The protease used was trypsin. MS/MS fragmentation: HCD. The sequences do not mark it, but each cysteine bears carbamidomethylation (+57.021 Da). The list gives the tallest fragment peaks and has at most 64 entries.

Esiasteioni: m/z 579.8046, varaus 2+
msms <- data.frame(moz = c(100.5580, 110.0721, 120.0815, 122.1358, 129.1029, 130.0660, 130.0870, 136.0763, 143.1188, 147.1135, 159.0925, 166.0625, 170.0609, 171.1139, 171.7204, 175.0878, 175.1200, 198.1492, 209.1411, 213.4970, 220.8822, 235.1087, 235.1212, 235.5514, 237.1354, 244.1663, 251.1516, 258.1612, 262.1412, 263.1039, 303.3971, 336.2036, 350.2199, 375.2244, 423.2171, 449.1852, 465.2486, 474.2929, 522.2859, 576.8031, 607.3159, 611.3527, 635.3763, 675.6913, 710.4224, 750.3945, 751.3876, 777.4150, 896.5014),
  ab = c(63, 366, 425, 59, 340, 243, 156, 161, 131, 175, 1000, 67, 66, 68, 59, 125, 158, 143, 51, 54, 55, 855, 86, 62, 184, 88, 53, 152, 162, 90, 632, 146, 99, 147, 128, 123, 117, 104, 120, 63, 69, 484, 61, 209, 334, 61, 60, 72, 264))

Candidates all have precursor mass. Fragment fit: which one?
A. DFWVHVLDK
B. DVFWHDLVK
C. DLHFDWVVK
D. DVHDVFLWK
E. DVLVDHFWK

Answer: A
The b and y ions that match come to 10 for A, 4 for B, 2 for C, 2 for D and 2 for E.

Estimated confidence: 0.99
Marked peaks: 110.0721: imm H, 120.0815: imm F, 129.1029: y1-H2O, 130.0870: y1-NH3, 147.1135: y1, 159.0925: imm W, 209.1411: internal VH-CO, 235.1087: a2, 237.1354: internal VH, 262.1412: y2, 263.1039: b2, 336.2036: internal VHV, 350.2199: internal HVL, 375.2244: y3, 423.2171: internal WVH, 449.1852: b3, 465.2486: internal HVLD, 474.2929: y4, 522.2859: y8^2, 611.3527: y5, 710.4224: y6, 896.5014: y7